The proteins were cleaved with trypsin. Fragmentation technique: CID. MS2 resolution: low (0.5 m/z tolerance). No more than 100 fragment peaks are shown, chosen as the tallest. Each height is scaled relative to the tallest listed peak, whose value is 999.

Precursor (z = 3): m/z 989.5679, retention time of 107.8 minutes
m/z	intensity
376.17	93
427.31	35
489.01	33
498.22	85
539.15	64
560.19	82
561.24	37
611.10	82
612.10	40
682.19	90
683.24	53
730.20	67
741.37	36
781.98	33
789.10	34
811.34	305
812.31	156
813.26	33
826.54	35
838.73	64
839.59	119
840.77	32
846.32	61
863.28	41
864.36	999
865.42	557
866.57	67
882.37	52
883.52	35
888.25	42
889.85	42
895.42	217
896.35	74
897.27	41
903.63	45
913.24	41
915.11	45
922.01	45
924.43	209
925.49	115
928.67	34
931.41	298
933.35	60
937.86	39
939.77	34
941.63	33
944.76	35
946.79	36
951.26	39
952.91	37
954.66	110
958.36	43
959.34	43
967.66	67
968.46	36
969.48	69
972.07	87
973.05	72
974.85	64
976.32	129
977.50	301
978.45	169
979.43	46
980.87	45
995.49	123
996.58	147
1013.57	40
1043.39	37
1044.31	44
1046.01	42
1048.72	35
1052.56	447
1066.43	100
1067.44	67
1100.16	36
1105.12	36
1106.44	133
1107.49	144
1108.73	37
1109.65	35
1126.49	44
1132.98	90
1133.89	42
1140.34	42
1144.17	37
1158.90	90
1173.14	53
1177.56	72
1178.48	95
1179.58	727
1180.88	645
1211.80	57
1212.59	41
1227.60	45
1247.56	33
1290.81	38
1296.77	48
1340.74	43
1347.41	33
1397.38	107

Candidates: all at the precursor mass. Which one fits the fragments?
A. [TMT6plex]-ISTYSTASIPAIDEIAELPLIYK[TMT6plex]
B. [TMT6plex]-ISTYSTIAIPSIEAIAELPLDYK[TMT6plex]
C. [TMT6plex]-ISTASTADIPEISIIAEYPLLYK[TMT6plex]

B; [TMT6plex]-ISTYSTIAIPSIEAIAELPLDYK[TMT6plex].

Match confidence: very strong
Fragment assignments:
ion	m/z
y5	864.36
b9	1179.58
y5 iso1	865.42
b18^2	1052.56
y6	977.50
b16^2	931.41
b15^2	895.42
y6 iso1	978.45
y7	1106.44
b7	995.49
b8	1066.43
y1	376.17
b11^2	682.19
b7^2	498.22
y8	1177.56
b8 iso1	1067.44
y2	539.15
b6	882.37
b6 iso1	883.52